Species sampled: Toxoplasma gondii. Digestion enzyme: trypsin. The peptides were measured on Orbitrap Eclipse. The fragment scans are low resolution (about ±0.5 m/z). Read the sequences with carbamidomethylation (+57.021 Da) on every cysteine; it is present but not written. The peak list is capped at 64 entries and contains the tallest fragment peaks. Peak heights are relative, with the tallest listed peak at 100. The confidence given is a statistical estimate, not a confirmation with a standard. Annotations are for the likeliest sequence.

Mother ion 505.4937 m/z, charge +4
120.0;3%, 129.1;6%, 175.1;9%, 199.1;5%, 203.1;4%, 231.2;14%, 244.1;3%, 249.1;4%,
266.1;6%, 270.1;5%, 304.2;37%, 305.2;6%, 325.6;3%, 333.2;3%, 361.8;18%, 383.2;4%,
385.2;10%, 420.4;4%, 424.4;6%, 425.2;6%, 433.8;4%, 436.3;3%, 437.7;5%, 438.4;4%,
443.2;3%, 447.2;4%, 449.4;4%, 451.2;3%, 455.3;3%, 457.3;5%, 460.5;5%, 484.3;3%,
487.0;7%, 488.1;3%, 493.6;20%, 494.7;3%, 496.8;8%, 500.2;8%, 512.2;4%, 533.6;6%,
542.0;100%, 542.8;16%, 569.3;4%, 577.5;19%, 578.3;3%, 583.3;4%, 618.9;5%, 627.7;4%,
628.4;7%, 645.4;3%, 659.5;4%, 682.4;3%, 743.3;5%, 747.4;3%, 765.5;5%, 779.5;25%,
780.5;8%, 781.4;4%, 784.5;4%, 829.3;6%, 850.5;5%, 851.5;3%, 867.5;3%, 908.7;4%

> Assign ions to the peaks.
542.0 is y9++; 304.2 is y2; 493.6 is y8++; 577.5 is y10++; 361.8 is y9+++; 385.2 is y10+++; 175.1 is y1; 266.1 is b2; 420.4 is b4; 249.1 is b2-NH3; 645.4 is y5

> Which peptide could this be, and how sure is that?
KHPGDDDTAPARLPEDER (almost certain)

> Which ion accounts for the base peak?
You are looking at y9++ at m/z 542.0, which corresponds to the last 9 residues (PARLPEDER), charge 2+.

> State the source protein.
Uncharacterized protein (TGME49_253600, S8FDP2), residues 649 to 666.